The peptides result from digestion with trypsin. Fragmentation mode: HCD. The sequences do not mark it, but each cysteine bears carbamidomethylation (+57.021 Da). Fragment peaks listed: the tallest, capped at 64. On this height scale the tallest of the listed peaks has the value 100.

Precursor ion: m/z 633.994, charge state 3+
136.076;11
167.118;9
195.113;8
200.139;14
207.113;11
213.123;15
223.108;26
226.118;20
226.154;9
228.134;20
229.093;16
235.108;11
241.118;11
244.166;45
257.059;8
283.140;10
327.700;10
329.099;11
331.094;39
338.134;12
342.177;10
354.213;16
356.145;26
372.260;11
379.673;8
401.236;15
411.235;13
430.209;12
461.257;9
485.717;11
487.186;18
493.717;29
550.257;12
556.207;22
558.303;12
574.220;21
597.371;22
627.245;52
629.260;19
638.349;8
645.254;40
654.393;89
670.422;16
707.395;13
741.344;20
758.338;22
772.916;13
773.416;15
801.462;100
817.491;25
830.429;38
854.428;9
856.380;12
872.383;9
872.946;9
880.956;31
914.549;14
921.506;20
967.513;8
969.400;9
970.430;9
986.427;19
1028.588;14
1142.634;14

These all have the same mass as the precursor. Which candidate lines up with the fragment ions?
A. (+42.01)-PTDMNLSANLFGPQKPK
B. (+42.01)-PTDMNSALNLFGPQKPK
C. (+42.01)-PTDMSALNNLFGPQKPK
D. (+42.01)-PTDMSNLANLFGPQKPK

Best fit: C
b and y ion matches: 18 for A, 18 for B, 22 for C and 19 for D.

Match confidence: secure, 99%
Matched peaks: [(801.462, "y7"), (654.393, "y6"), (627.245, "b6-H2O"), (244.166, "y2"), (645.254, "b6"), (830.429, "y15(2+)"), (880.956, "y16(2+)"), (356.145, "b3"), (223.108, "b2-H2O"), (597.371, "y5"), (758.338, "b7"), (556.207, "b5-H2O"), (574.220, "b5"), (228.134, "internal LN"), (226.118, "internal PQ"), (986.427, "b9"), (487.186, "b4"), (229.093, "internal NN"), (354.213, "internal PQK"), (213.123, "a2"), (773.416, "y14(2+) M+1"), (401.236, "y7(2+)"), (1142.634, "y10"), (200.139, "internal LN-CO"), (1028.588, "y9"), (914.549, "y8"), (411.235, "internal GPQK"), (707.395, "y13(2+)"), (772.916, "y14(2+)"), (338.134, "b3-H2O"), (430.209, "internal FGPQ"), (372.260, "y3"), (241.118, "b2"), (342.177, "internal LNN"), (283.140, "internal GPQ"), (327.700, "y6(2+)"), (872.383, "b8"), (969.400, "b9-NH3"), (226.154, "y2-H2O")]